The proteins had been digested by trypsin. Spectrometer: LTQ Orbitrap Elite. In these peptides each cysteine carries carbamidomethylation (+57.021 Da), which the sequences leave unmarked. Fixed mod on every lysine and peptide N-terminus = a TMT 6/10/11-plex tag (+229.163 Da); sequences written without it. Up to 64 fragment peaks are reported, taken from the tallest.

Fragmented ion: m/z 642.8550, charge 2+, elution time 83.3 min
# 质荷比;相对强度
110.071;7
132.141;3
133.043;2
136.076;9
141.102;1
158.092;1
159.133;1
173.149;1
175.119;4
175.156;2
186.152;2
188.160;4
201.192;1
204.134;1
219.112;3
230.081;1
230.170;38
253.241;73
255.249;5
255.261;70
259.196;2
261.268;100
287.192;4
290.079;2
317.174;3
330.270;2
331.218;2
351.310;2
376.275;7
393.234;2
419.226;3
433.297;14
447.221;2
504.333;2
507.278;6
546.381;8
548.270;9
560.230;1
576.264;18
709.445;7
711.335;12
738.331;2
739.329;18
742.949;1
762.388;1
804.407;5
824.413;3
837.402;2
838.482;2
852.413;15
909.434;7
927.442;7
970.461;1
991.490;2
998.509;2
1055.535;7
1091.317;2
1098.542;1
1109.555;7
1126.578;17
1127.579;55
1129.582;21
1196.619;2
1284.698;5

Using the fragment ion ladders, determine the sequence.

For the precursor at m/z 642.8550 in charge state 2+, the neutral mass is 1283.695 Da.

y series, reading in from the C-terminus, initial value water plus a proton (19.018):
y1 376.275: +357.257 = K(+229.16)
y2 433.297: +57.022 = G
y3 546.381: +113.084 = L/I
y4 709.445: +163.064 = Y
y5 838.482: +129.037 = E
y6 998.509: +160.027 = C(+57.02)
End of the y ladder to MH+: 286.19 = G with the terminal +229.16

b series, reading in from the N-terminus, initial value a proton (1.007):
b1 287.192: +286.185 = G with the terminal +229.16
b2 447.221: +160.029 = C(+57.02)
b3 576.264: +129.043 = E
b4 739.329: +163.065 = Y
b5 852.413: +113.084 = L/I
b6 909.434: +57.021 = G
Remainder from the last b ion to MH+ minus water: 357.26 = K(+229.16)

GCEYLGK matches; calculated mass 1283.695 Da. Note that the steps do not separate L from I.

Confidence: high
Peak annotations: [(230.170, "whole tag"), (739.329, "b(4)"), (576.264, "b(3)"), (852.413, "b(5)"), (433.297, "y(2)"), (711.335, "a(4)"), (548.270, "a(3)"), (136.076, "imm(Y)"), (546.381, "y(3)"), (376.275, "y(1)"), (909.434, "b(6)"), (709.445, "y(4)"), (1284.698, "p"), (287.192, "b(1)"), (824.413, "a(5)"), (419.226, "a(2)"), (838.482, "y(5)"), (447.221, "b(2)"), (998.509, "y(6)"), (133.043, "imm(C(cam))"), (259.196, "a(1)")]